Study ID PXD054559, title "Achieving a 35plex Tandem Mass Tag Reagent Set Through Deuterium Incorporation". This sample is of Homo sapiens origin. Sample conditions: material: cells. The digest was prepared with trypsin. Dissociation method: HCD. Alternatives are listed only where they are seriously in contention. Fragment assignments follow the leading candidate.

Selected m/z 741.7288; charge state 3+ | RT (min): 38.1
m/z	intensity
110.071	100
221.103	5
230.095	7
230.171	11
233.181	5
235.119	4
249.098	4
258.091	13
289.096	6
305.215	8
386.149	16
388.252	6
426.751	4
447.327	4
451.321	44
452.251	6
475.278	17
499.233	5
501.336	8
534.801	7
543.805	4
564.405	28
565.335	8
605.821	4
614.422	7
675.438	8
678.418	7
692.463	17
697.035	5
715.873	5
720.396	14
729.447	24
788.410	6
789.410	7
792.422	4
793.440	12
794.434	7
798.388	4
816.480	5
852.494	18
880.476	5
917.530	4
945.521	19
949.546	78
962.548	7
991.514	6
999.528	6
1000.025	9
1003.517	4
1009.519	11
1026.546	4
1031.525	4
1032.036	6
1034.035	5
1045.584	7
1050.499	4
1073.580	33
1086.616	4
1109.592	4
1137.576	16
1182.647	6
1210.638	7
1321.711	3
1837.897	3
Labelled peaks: 110.071: imm(H), 230.095: PC(+57.02)-CO internal, 235.119: HP internal, 258.091: PC(+57.02) internal, 289.096: C(+57.02)Q internal, 305.215: intact tag, 386.149: PC(+57.02)Q internal, 426.751: y4²⁺, 451.321: y1, 452.251: b1, 475.278: y5²⁺, 499.233: PC(+57.02)QL internal, 501.336: b2-CH4SO, 543.805: y6²⁺, 564.405: y2, 565.335: b2, 614.422: b3-CH4SO, 675.438: y3-NH3, 678.418: b3, 692.463: y3, 715.873: y9²⁺, 720.396: precursor-CH4SO³⁺, 729.447: b4-CH4SO, 793.440: b4, 816.480: b5-CH4SO, 852.494: y4, 880.476: b5, 945.521: b6-CH4SO, 949.546: y5, 991.514: b6-H2O, 1009.519: b6, 1073.580: b7-CH4SO, 1086.616: y6, 1137.576: b7, 1210.638: b8-CH4SO
Hits:
* (+304.21)-M(+15.99)LLDSEQHPC(+57.02)QLK(+304.21) (confidence 99%)
Modifications: a TMTpro tag on the N-terminus, oxidation on M1, carbamidomethylation on C10 and a TMTpro tag on K13
Molecular formula: C83[13C]14H161N21[15N]4O29S2
Explained intensity: 79%
Backbone bonds with an ion: 12 of 12
Observed mass: 2222.165 Da
Order not shown by the fragments: none